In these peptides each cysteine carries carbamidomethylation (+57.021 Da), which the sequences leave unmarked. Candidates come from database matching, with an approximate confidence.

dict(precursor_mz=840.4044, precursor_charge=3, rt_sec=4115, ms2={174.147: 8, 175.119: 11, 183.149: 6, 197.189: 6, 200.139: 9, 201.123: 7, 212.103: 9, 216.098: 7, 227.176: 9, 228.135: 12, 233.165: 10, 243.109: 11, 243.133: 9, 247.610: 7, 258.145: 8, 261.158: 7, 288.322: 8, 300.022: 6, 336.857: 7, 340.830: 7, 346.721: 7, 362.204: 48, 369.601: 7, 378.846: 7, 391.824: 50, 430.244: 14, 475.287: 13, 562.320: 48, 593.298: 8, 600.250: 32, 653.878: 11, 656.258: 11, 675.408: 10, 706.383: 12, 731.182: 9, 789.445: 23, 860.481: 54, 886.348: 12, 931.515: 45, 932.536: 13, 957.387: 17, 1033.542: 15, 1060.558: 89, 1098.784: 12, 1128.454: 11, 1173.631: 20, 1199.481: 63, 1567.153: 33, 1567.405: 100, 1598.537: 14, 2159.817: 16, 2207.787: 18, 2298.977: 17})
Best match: M(ox)AHNWTEAGNAFLEAANLSLSQK
Assignment confidence: almost certain, 99%
Calculated mass: 2518.1911 Da; Intensity explained: 56%; Backbone bonds with an ion: 14 of 22; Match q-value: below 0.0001; Protein's organism: Schistosoma mansoni
Matched peaks:
y10: 1060.558
b11: 1199.481
y8: 860.481
y3: 362.204
y5: 562.320
y9: 931.515
b11(2+): 600.250
y7: 789.445
y11: 1173.631
b8: 957.387
y4: 475.287
internal NL: 228.135
b7: 886.348
internal AGN: 243.109
b10: 1128.454
b5: 656.258
y6: 675.408
internal FL-CO: 233.165
internal NL-CO: 200.139
internal LE: 243.133
y2-NH3: 258.145
internal SQ: 216.098
internal LS: 201.123
internal FL: 261.158

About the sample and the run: This sample is of Schistosoma mansoni origin. The enzyme used for digestion was trypsin.